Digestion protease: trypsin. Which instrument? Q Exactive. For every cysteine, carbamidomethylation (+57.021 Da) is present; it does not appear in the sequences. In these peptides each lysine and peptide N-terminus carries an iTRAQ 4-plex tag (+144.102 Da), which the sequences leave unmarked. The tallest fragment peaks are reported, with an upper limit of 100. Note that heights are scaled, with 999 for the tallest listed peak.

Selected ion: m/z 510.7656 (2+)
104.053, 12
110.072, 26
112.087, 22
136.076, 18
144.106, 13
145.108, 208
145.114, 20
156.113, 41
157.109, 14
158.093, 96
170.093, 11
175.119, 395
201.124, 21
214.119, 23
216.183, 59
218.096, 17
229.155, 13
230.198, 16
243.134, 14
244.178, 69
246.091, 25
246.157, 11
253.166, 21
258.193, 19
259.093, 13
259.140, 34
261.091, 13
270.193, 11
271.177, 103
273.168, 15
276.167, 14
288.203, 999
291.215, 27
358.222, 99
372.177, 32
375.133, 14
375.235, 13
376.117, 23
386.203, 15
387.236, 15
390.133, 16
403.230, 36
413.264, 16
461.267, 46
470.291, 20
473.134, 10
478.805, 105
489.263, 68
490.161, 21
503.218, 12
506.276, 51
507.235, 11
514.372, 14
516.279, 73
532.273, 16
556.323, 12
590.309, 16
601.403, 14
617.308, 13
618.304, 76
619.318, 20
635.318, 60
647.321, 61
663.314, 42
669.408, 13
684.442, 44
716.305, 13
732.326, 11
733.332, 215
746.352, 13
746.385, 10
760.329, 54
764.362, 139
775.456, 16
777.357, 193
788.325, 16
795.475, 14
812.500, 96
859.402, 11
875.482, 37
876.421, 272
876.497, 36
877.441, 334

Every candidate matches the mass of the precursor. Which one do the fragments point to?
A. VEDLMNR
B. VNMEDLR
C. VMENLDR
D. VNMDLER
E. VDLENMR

B, sequence VNMEDLR. Matched b and y ion counts: 3 for A, 11 for B, 6 for C, 7 for D and 3 for E.

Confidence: high
Fragment assignments: y1 = 175.119; y2 = 288.203; y3 = 403.230; y4 = 532.273; y5 = 663.314; y6 = 777.357; b1 = 244.178; b2 = 358.222; b3 = 489.263; b4 = 618.304; b5 = 733.332; y1-H2O = 157.109; y1-NH3 = 158.093; y2-H2O = 270.193; y2-NH3 = 271.177; y3-NH3 = 386.203; y6-NH3 = 760.329; b5-NH3 = 716.305; a1 = 216.183; a3 = 461.267; a4 = 590.309; internal NM-CO = 218.096; internal NM = 246.091; internal ME = 261.091; internal NME = 375.133; internal MED = 376.117; internal NMED = 490.161; immonium M = 104.053; immonium R-NH3 = 112.087; intact tag = 145.108